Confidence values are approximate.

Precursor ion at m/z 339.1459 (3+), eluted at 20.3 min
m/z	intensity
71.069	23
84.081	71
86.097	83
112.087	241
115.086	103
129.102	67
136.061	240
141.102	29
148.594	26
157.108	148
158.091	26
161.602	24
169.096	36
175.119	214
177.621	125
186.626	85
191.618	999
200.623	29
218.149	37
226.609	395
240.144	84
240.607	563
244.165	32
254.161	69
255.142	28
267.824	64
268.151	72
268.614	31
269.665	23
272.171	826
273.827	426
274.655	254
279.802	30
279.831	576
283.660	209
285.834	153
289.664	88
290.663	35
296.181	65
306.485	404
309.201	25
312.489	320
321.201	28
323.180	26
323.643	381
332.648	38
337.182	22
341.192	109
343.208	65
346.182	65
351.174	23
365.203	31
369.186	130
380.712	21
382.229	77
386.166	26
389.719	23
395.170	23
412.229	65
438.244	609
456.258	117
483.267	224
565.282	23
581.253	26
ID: RRS(+79.97)PS(+79.97)PR (high)
Monoisotopic mass: 1014.4161 Da
Cleavages seen: 4 of 6
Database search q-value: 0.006
Residues whose order the peaks leave open: P4-S5
Interpreted peaks:
Imm-R-NH3: 112.087
b2-NH3++: 148.594
b2++: 157.108
y1-NH3: 158.091
y1: 175.119
b3-H3PO4++: 191.618
b4-H3PO4++: 240.144
b3++: 240.607
y2-H2O: 254.161
y2-NH3: 255.142
y4++: 268.614
y2: 272.171
b2-NH3: 296.181
p-H3PO4+++: 306.485
b5-H3PO4++: 323.643
y3-H3PO4: 341.192
b3-H3PO4: 382.229
y4-H3PO4: 438.244

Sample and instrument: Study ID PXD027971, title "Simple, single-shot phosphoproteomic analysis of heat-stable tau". The study's record names Macaca mulatta and Rattus norvegicus. Experimental condition: material: dorsolateral prefrontal cortex; time: 25.3 years of age; age group: aged; extract: heat-stable fraction, TiO2 phosphopeptide enrichment. Digested with trypsin. Acquisition was done on Q Exactive.